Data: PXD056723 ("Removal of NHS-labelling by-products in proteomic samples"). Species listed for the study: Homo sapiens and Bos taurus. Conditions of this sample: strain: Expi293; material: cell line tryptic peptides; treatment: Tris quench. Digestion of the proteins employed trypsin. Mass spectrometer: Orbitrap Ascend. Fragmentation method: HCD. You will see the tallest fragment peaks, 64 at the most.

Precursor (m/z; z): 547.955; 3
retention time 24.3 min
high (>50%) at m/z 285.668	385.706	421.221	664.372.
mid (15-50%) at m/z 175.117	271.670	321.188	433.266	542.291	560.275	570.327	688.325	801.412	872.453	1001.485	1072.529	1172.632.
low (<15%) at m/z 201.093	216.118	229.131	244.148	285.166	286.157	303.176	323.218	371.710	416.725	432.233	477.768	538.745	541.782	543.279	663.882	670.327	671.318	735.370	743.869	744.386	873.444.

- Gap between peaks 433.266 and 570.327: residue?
  They sit 137.061 apart, and that matches histidine (H) (residue mass 137.059).

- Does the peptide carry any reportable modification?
  Yes, this peptide carries a TMTpro tag on the N-terminus.

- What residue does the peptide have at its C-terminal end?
  Residue: arginine (R).

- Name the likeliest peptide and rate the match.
  #1 (+304.21)-QHAEALQQEQR 0.99

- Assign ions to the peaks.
  175.117: y1; 303.176: y2; 560.275: y4; 688.325: y5; 801.412: y6; 872.453: y7; 1001.485: y8; 1072.529: y9; 433.266: b1; 570.327: b2; 285.668: b2(2+); 321.188: b3(2+); 385.706: b4(2+); 421.221: b5(2+); 477.768: b6(2+); 285.166: y2-H2O; 670.327: y5-H2O; 671.318: y5-NH3